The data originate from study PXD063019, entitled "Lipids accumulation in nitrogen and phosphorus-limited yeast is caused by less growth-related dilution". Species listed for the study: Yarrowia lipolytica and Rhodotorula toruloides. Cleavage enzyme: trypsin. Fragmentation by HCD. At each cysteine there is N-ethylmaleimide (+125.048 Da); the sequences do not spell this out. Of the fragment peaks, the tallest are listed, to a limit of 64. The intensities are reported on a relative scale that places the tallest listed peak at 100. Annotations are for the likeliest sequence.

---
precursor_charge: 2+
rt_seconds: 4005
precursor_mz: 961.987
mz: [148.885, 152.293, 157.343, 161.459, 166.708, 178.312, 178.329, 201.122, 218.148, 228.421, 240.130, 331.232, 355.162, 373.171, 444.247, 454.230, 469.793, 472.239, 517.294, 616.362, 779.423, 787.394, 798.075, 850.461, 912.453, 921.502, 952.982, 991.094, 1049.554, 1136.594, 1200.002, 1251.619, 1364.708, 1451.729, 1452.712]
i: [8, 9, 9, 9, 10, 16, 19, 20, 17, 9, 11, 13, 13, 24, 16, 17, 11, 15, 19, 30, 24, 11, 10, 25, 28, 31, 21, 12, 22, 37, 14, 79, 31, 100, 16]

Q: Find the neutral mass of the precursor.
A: Applying (m/z − 1.00728) × 2 yields 1921.959 Da.

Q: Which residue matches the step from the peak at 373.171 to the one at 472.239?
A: The difference is 99.068, which corresponds to valine (V), residue mass 99.068.

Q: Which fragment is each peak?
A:
- y2+, 218.15
- y3+, 331.23
- y5+, 517.29
- y6+, 616.36
- y7+, 779.42
- y8+, 850.46
- y9+, 921.50
- y10+, 1049.55
- y11+, 1136.59
- y12+, 1251.62
- y13+, 1364.71
- y14+, 1451.73
- y18++, 912.45
- b2+, 201.12
- b4+, 373.17
- b5+, 472.24
- b4-H2O+, 355.16
- b5-H2O+, 454.23
- prec-H2O++, 952.98

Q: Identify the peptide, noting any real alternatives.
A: VTN[Deamidated]GVSLDSQAAYVDAIAK
Confidence: 0.98

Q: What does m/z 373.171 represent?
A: Identity of m/z 373.171: b4+ - the first 4 residues (VTNG), charge 1+.

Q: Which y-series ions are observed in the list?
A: y2, y3, y5, y6, y7, y8, y9, y10, y11, y12, y13, y14 and y18.